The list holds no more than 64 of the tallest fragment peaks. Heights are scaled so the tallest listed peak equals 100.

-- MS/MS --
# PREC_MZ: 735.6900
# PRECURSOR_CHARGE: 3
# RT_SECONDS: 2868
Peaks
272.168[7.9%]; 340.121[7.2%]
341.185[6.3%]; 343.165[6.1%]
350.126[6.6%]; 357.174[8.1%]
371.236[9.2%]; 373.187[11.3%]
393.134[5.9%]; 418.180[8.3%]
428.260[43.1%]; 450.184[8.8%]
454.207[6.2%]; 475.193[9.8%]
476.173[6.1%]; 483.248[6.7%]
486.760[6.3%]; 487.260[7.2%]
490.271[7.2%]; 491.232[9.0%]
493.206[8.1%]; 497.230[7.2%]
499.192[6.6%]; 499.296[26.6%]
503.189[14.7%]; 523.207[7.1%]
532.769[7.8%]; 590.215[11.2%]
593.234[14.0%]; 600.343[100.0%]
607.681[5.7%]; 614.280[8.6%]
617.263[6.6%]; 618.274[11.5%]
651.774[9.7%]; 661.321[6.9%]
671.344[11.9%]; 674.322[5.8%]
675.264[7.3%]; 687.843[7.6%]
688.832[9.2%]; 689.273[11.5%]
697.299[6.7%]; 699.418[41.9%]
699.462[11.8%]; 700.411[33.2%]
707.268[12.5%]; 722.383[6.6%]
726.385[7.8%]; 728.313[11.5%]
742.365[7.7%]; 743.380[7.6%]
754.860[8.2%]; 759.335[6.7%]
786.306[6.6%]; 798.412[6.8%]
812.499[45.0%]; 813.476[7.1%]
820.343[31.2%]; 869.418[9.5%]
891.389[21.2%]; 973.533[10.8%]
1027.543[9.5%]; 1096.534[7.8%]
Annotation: {"272.168": "y2", "340.121": "b4-H2O", "357.174": "internal-DIAG", "371.236": "y3", "373.187": "internal-VC(+57.02)I", "428.260": "y4", "486.760": "y9²⁺", "487.260": "y9²⁺ 13C", "499.296": "y5", "503.189": "b5-H2O", "600.343": "y6", "699.418": "y7", "707.268": "b7", "798.412": "y16-H2O²⁺", "812.499": "y8", "820.343": "b8", "891.389": "b9"}
Sequence: GANDYADIAGADVC(+57.02)IVTAGVPR, confident
Modifications: carbamidomethylation on C14 | Chemical formula: C93H149N27O33S | Monoisotopic mass: 2204.0532 Da | Bond coverage: 11 of 21 | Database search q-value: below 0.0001 | Protein match: Malate dehydrogenase (mdh, B8GVT2) | Protein positions: 62-83 | Protein's organism: Caulobacter vibrioides | Neutral mass: 2204.048 Da

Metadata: Origin (species): Caulobacter vibrioides NA1000. The sample: strain: NA1000; medium: PYE. The enzyme used for digestion was trypsin. These spectra were measured on timsTOF Pro.